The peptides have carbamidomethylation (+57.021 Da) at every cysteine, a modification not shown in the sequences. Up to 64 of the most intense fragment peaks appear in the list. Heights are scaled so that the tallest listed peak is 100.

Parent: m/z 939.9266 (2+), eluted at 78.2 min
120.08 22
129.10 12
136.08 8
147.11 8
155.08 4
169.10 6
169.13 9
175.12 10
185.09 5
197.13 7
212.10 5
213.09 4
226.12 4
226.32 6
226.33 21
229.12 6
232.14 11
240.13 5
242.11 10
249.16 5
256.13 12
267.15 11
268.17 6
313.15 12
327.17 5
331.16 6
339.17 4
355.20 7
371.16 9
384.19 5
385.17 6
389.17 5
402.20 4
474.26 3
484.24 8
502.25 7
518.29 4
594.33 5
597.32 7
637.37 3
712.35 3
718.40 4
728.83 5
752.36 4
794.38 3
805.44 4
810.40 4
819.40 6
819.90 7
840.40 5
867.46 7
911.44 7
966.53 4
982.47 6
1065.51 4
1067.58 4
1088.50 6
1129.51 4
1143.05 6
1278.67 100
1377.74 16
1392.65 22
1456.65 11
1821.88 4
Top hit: FFQPTEM(ox)AAQDFFQR
Probability correct: 0.99
Runners-up: none in contention
Chemical formula: C86H119N21O25S; Monoisotopic mass: 1877.8407 Da; Error: -1.1 ppm; Bond coverage: 8 of 14; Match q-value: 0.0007; Neutral mass: 1877.839 Da
Fragment assignments:
immonium F 120.08
y1 175.12
a2 267.15
b4-H2O 502.25
y4 597.32
y5 712.35
y12²⁺ 728.83
y6 840.40
y7 911.44
y8 982.47
y9-CH4SO 1065.51
y9 1129.51
y12-CH4SO 1392.65
y12 1456.65
Another precursor seems to contribute: LDSSVVPNTVTEFTITR, charge 2, m/z 939.99; its peaks: b2 229.12, y5 637.37, y7 867.46, y8 966.53, y9 1067.58, y11 1278.67, y12 1377.74

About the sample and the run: The sample under study is from Rattus norvegicus. The sample: strain: Brown Norway; material: visual cortex; treatment: orchiectomy. Digested with trypsin. Acquisition was done on Orbitrap Exploris 480.